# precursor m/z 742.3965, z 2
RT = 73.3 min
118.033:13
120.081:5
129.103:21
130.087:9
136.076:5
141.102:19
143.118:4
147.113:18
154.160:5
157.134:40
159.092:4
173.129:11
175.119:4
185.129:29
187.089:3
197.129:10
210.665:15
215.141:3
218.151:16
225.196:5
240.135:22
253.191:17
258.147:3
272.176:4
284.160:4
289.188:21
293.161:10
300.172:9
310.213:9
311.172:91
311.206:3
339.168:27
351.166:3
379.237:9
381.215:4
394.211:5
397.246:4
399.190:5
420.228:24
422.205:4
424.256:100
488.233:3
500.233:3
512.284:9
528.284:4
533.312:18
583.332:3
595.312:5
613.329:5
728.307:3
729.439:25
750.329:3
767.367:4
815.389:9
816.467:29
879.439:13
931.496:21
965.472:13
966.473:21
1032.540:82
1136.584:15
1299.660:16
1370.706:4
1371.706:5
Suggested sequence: LAN[Ammonia-loss]GITDSPVLMAAK [0.75]
Measured neutral mass: 1482.778 Da
Assignments: 129.103 y(1)-H2O+, 130.087 y(1)-NH3+, 147.113 y(1)+, 157.134 a(2)+, 185.129 b(2)+, 197.129 internal PV, 215.141 internal IT, 218.151 y(2)+, 284.160 internal SPV, 289.188 y(3)+, 310.213 internal PVL, 311.172 a(4)+, 339.168 b(4)+, 397.246 internal SPVL, 399.190 internal DSPV, 420.228 y(4)+, 533.312 y(5)+, 583.332 internal PVLMAA, 729.439 y(7)+, 816.467 y(8)+, 931.496 y(9)+, 1032.540 y(10)+, 1299.660 y(13)+, 1370.706 y(14)+, 1371.706 y(14)+ M+1

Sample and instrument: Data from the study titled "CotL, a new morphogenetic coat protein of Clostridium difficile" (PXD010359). Species: Clostridioides difficile 630. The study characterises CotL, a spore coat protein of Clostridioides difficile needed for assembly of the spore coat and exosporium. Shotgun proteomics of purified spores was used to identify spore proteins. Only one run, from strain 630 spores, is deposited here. The sample: strain: 630; material: spores; extract: total spore proteins, urea 8 M. The sample was digested using trypsin. Spectra were recorded on Q Exactive HF using HCD fragmentation.